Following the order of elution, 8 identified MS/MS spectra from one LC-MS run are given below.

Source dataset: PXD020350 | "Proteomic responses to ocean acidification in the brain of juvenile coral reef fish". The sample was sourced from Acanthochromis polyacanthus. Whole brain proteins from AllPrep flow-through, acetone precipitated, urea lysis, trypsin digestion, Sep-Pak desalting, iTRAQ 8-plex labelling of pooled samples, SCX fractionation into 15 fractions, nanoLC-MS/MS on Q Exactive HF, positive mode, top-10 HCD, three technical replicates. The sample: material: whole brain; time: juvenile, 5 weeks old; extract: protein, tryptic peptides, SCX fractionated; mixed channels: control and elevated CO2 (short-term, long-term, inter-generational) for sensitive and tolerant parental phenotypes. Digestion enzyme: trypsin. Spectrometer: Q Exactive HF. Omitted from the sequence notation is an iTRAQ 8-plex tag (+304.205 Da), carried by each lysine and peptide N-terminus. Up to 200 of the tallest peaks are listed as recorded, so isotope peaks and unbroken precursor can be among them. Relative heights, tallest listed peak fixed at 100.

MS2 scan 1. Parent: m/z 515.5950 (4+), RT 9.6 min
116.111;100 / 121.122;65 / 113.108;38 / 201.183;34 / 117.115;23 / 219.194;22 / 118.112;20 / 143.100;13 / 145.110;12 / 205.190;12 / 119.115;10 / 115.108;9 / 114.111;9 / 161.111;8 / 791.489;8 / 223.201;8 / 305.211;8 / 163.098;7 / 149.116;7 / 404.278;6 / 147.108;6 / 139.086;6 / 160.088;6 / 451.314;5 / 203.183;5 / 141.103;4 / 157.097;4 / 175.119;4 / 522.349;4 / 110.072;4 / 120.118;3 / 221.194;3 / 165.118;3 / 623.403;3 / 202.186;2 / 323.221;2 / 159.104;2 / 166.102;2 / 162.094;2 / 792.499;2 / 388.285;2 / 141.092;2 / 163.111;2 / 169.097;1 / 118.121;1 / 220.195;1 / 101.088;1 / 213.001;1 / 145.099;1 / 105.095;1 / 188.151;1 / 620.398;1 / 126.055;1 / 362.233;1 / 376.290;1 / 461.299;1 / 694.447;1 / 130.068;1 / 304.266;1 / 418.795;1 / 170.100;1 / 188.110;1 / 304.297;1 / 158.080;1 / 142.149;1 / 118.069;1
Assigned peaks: reporter ion 113.108, reporter ion 114.111, reporter ion 115.108, reporter ion 116.111, reporter ion 117.115, reporter ion 118.112, reporter ion 118.121, reporter ion 119.115, reporter ion 120.118, reporter ion 121.122, tag ion 305.211, a1 376.290, b1 404.278, b2 2+ 418.795, y1 451.314, y2 522.349, y3 623.403, y4 694.447, y5 791.489, y5 isotope 792.499
Interpretation: VKKPATAK
Reliability: 90%
Elemental formula: C66[13C]28H167N23[15N]4O22 | Theoretical neutral mass: 2058.3600 Da | Source protein: H15 domain-containing protein (A0A3Q1EXB5)

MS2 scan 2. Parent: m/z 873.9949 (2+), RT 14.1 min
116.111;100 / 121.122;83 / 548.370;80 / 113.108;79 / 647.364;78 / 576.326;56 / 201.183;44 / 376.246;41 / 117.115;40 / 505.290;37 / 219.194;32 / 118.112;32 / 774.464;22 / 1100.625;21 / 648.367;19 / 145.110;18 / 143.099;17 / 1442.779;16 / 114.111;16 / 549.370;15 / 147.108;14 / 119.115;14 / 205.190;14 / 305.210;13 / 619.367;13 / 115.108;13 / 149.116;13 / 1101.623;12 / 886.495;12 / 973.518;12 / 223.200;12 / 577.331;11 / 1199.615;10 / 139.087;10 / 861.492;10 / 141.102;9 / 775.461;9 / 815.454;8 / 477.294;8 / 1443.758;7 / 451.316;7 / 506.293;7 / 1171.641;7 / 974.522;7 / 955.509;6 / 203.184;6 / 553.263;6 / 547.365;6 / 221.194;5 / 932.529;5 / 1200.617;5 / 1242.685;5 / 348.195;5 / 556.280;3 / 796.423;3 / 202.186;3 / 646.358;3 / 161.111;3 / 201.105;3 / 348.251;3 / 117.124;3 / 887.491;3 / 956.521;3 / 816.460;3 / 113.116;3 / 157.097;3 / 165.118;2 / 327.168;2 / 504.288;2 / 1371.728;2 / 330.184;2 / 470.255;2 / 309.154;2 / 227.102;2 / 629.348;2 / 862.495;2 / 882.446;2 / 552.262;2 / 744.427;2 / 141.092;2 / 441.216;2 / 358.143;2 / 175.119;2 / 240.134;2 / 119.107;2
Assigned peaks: reporter ion 113.108, reporter ion 113.116, reporter ion 114.111, reporter ion 115.108, reporter ion 116.111, reporter ion 117.115, reporter ion 118.112, reporter ion 119.107, reporter ion 119.115, reporter ion 121.122, int PE 227.102, int AAP 240.134, tag ion 305.210, a1 348.251, b1 376.246, y1 451.316, a2 477.294, b2 505.290, b2 isotope 506.293, y2 548.370, y2 isotope 549.370, int PAASPE 553.263, b3 576.326, b3 isotope 577.331, a4 619.367, b4-H2O 629.348, b4 647.364, b4 isotope 648.367, b5 744.427, y4 774.464, y4 isotope 775.461, b6 815.454, b6 isotope 816.460, y5 861.492, y5 isotope 862.495, b7 886.495, b7 isotope 887.491, y6 932.529, b8-H2O 955.509, b8 973.518, b8 isotope 974.522, y8 1100.625, y8 isotope 1101.623, y9 1171.641, b10 1199.615, b10 isotope 1200.617, y10 1242.685, y11 1371.728
Interpretation: AEAAPAASPEPK
Reliability: 99%
Elemental formula: C63[13C]14H127N19[15N]2O24 | Theoretical neutral mass: 1745.9773 Da | Source protein: Brain abundant membrane attached signal protein 1 (A0A3Q1H150)

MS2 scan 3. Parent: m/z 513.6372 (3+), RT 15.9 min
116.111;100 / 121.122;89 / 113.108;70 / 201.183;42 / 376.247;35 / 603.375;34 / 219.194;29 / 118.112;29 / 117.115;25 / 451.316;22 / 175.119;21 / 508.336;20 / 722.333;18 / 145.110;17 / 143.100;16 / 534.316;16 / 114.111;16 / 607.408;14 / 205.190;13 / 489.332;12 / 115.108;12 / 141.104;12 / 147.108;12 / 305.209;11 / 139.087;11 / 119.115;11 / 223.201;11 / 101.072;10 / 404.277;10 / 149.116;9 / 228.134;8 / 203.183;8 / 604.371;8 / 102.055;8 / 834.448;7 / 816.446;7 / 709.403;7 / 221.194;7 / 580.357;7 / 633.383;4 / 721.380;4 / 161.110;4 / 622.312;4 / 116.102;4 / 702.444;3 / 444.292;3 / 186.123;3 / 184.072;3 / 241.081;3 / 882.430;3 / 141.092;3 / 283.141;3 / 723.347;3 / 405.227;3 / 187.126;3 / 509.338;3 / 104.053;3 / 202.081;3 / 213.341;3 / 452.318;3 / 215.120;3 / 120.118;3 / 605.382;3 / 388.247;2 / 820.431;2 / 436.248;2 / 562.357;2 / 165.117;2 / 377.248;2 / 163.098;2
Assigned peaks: immonium Q 101.072, immonium E 102.055, reporter ion 113.108, reporter ion 114.111, reporter ion 115.108, reporter ion 116.102, reporter ion 116.111, reporter ion 117.115, reporter ion 118.112, reporter ion 119.115, reporter ion 120.118, reporter ion 121.122, tag ion 305.209, b1 376.247, b1 isotope 377.248, y1 451.316, y1 isotope 452.318, b2 489.332, y2-H2O 562.357, y2 580.357, b3 603.375, b4 702.444, y3 709.403, y4-NH3 820.431
Interpretation: AINVQEEK
Reliability: 99%
Elemental formula: C53[13C]14H115N17[15N]2O21 | Theoretical neutral mass: 1537.8925 Da | Source protein: Spectrin alpha chain, non-erythrocytic 1 (A0A3Q1EVZ1)

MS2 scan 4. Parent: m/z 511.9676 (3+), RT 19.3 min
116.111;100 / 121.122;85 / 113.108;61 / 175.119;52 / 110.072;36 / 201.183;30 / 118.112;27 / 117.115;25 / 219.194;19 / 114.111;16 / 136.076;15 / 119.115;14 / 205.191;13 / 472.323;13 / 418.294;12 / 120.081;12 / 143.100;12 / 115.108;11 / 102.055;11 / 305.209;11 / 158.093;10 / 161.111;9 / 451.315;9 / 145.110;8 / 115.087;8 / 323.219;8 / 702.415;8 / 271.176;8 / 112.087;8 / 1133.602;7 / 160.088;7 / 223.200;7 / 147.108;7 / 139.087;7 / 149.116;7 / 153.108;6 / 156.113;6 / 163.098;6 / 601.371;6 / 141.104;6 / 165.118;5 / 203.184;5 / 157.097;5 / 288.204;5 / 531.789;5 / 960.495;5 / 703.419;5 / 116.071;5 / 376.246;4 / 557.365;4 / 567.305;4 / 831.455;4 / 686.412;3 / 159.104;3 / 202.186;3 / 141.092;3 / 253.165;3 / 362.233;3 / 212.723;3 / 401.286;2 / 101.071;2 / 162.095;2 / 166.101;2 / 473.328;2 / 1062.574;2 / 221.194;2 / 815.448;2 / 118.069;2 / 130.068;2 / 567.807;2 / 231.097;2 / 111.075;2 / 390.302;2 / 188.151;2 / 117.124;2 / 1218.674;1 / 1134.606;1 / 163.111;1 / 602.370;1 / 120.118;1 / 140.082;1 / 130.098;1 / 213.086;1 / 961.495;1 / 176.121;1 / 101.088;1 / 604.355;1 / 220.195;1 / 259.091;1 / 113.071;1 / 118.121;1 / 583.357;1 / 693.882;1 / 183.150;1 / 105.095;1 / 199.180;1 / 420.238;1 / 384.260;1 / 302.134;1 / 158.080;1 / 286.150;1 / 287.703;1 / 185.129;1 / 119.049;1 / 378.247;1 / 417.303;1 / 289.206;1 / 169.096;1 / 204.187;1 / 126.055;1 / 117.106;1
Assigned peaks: immonium E 102.055, immonium R-NH3 112.087, reporter ion 113.108, reporter ion 114.111, reporter ion 115.108, reporter ion 116.111, reporter ion 117.106, reporter ion 117.115, reporter ion 118.112, reporter ion 118.121, reporter ion 119.115, reporter ion 120.118, reporter ion 121.122, y1-NH3 158.093, y1 175.119, y1 isotope 176.121, y2-NH3 271.176, b2 2+ 287.703, y2 288.204, y2 isotope 289.206, int TEA 302.134, tag ion 305.209, y3-NH3 384.260, a1 390.302, y3 401.286, b1 418.294, y4 472.323, y4 isotope 473.328, b6 2+ 531.789, b2-NH3 557.365, b7 2+ 567.305, b7 2+ isotope 567.807, y5-H2O 583.357, y5 601.371, y5 isotope 602.370, b3-NH3 686.412, y6 702.415, y6 isotope 703.419, b4-NH3 815.448, y7 831.455, y8 960.495, y8 isotope 961.495, b6 1062.574, b7 1133.602, b7 isotope 1134.606
Interpretation: IREETEAIIR
Reliability: 99%
Elemental formula: C59[13C]7H116N19[15N]O21 | Theoretical neutral mass: 1532.8829 Da | Source protein: Neurofilament medium chain a (A0A3Q1HS12)

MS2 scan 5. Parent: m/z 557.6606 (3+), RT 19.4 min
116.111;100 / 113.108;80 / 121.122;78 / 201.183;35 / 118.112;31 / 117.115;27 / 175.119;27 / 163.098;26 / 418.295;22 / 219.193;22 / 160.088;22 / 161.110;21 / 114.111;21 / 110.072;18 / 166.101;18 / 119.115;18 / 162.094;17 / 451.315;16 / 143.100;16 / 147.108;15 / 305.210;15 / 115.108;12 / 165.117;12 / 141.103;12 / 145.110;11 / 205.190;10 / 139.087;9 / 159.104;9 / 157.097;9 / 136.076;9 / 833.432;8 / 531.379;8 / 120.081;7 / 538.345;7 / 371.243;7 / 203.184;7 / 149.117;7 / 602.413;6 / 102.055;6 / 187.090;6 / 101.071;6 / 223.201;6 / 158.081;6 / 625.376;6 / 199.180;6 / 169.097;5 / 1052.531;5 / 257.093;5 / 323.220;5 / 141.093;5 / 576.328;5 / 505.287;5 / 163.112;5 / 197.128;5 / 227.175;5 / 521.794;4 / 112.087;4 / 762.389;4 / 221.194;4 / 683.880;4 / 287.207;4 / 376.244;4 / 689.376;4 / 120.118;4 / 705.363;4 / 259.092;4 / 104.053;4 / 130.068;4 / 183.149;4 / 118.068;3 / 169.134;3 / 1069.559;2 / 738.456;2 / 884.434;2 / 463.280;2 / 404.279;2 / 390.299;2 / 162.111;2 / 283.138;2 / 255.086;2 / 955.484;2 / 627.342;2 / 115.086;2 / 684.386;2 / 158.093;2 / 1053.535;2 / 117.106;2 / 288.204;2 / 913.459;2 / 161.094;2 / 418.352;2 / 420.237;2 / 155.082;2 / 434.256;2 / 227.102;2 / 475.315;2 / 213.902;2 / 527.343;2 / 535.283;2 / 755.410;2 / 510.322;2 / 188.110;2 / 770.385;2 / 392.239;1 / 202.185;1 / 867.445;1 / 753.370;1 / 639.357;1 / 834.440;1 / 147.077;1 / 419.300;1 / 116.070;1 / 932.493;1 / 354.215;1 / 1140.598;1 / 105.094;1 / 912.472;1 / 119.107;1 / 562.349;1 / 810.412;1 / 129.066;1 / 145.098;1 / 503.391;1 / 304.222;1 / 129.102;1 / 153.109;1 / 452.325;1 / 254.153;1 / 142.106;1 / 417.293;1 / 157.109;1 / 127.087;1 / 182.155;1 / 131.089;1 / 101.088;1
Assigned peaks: immonium E 102.055, immonium M 104.053, immonium R-NH3 112.087, reporter ion 113.108, reporter ion 114.111, reporter ion 115.108, reporter ion 116.111, reporter ion 117.106, reporter ion 117.115, reporter ion 118.112, reporter ion 119.107, reporter ion 119.115, reporter ion 120.118, reporter ion 121.122, y1-H2O 157.109, y1-NH3 158.093, y1 175.119, y3-NH3 354.215, y3 371.243, a1 390.299, b1 418.295, b1 isotope 419.300, a2 503.391, y4-NH3 510.322, y4 527.343, b2 531.379, y9 2+ 535.283, b3 602.413, y11 2+ 627.342, y5-NH3 639.357, y6-NH3 770.385, y7-NH3 884.434, y8-NH3 955.484, y9-NH3 1052.531, y9-NH3 isotope 1053.535, y9 1069.559, y10 1140.598
Interpretation: IIAPANMERPVR
Reliability: 99%
Elemental formula: C66[13C]7H127N22[15N]O19S | Theoretical neutral mass: 1669.9604 Da

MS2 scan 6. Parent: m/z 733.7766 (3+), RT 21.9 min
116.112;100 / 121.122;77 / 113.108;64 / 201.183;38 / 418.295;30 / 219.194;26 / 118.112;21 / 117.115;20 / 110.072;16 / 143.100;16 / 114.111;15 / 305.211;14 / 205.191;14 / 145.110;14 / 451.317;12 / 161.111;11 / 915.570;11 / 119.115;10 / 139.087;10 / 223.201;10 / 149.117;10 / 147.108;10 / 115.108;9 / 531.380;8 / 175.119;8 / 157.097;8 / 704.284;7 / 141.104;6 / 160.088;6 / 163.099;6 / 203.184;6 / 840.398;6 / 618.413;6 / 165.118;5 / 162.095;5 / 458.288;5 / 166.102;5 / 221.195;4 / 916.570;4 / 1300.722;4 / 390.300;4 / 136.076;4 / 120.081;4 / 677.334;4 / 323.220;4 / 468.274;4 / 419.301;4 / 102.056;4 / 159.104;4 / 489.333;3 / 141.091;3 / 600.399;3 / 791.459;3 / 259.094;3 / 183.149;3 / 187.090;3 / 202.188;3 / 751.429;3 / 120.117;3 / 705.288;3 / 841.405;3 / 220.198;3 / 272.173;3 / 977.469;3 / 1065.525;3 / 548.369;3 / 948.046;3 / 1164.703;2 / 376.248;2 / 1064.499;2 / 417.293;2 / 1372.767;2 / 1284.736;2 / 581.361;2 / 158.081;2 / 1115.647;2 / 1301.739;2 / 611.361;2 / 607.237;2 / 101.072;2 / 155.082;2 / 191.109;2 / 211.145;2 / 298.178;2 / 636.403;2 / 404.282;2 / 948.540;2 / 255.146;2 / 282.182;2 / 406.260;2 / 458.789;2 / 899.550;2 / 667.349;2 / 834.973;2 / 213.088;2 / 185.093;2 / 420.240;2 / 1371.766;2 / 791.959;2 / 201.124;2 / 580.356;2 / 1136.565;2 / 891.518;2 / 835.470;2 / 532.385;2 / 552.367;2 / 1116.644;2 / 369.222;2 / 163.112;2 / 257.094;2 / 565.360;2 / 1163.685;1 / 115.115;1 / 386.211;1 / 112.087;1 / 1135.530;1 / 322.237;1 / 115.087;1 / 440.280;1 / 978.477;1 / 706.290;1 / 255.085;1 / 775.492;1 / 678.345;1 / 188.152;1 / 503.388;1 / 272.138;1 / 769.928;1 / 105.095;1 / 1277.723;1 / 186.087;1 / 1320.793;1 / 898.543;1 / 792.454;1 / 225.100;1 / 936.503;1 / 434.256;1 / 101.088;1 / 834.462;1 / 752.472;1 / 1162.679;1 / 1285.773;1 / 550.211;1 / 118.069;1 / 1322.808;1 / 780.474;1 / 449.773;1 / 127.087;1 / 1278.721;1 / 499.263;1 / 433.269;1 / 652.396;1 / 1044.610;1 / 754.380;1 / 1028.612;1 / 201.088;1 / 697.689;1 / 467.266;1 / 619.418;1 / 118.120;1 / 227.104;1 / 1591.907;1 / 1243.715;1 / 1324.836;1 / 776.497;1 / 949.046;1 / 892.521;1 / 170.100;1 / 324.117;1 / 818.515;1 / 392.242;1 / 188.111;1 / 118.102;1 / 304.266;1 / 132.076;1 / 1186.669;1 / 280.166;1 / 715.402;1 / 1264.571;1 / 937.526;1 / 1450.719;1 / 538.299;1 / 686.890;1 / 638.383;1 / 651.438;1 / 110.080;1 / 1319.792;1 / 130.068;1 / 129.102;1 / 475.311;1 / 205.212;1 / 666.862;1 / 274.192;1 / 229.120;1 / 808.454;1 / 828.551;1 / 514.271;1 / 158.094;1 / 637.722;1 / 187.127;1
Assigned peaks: immonium E 102.056, immonium R-NH3 112.087, reporter ion 113.108, reporter ion 114.111, reporter ion 115.108, reporter ion 115.115, reporter ion 116.112, reporter ion 117.115, reporter ion 118.102, reporter ion 118.112, reporter ion 118.120, reporter ion 119.115, reporter ion 120.117, reporter ion 121.122, int AGG 186.087, int ISP-H2O 280.166, int PLA 282.182, int ISP 298.178, tag ion 305.211, a1 390.300, b1 418.295, b1 isotope 419.301, y5-NH3 2+ 449.773, y1 451.317, y5 2+ 458.288, y5 2+ isotope 458.789, a2 503.388, b2 531.380, b2 isotope 532.385, y2 565.360, b3-H2O 600.399, b3 618.413, b3 isotope 619.418, y13 2+ 791.459, y13 2+ isotope 791.959, y13 2+ 2nd isotope 792.454, y4 818.515, b5 828.551, y14 2+ 834.973, y14 2+ isotope 835.470, y15 2+ 891.518, y5-NH3 898.543, y5 915.570, y5 isotope 916.570, y6 1044.610, y7 1115.647, y7 isotope 1116.644, y8 1186.669, y9 1243.715, b11 1284.736, y10 1300.722, y11 1371.766, y11 isotope 1372.767
Interpretation: LISPLAGGAAEPPRNK
Reliability: 99%
Elemental formula: C84[13C]14H167N27[15N]2O27 | Theoretical neutral mass: 2198.2997 Da

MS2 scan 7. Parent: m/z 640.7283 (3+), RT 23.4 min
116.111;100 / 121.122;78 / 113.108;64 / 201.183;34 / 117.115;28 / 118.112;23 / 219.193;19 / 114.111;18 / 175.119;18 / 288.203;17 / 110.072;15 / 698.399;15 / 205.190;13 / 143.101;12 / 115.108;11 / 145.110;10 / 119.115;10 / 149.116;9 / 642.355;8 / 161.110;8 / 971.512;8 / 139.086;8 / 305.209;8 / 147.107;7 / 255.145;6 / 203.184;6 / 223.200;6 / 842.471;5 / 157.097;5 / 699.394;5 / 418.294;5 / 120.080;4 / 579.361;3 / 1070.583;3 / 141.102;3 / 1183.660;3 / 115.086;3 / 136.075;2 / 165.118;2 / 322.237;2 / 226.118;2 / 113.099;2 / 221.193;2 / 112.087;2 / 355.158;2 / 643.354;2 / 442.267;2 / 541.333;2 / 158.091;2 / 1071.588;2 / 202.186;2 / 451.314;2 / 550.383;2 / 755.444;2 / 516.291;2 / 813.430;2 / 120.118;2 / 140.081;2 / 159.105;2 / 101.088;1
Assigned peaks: immonium R-NH3 112.087, reporter ion 113.108, reporter ion 114.111, reporter ion 115.108, reporter ion 116.111, reporter ion 117.115, reporter ion 118.112, reporter ion 119.115, reporter ion 120.118, reporter ion 121.122, y1-NH3 158.091, y1 175.119, y2 288.203, int PQE 355.158, y5 642.355, y5 isotope 643.354, y6 755.444, y7 842.471, y8 971.512, y9 1070.583, y9 isotope 1071.588, y10 1183.660
Interpretation: KLVESLPQEIR
Reliability: 99%
Elemental formula: C72[13C]14H150N22[15N]2O24 | Theoretical neutral mass: 1919.1665 Da

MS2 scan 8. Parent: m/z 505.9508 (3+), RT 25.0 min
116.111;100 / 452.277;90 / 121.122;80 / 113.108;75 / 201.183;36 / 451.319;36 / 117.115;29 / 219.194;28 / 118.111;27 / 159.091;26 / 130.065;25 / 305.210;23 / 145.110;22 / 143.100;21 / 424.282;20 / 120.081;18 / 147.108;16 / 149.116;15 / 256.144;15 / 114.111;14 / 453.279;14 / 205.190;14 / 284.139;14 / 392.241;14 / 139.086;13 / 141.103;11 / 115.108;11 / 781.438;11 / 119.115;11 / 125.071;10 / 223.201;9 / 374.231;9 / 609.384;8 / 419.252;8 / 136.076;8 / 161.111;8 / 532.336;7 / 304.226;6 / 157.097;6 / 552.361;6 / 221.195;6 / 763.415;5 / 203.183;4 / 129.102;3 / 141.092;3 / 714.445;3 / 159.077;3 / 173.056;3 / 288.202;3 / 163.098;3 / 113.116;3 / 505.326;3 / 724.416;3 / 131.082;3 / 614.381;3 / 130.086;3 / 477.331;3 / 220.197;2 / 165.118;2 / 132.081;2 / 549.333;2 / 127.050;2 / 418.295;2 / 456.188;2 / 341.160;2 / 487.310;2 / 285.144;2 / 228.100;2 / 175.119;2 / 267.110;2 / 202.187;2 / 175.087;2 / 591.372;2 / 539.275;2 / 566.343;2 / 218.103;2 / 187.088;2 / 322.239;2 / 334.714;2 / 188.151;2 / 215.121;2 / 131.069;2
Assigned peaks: reporter ion 113.108, reporter ion 113.116, reporter ion 114.111, reporter ion 115.108, reporter ion 116.111, reporter ion 117.115, reporter ion 118.111, reporter ion 119.115, reporter ion 121.122, immonium W 159.091, tag ion 305.210, int PWG 341.160, a1 424.282, y1 451.319, b1 452.277, b1 isotope 453.279, int PWGD 456.188, b2 549.333, y2 552.361, y3-H2O 591.372, y3 609.384, y4 724.416, y5-H2O 763.415, y5 781.438
Interpretation: FPWGDGTK
Reliability: 99%
Elemental formula: C57[13C]14H106N16[15N]2O18 | Theoretical neutral mass: 1514.8343 Da | Source protein: Cytochrome c oxidase subunit (A0A3Q1GR02)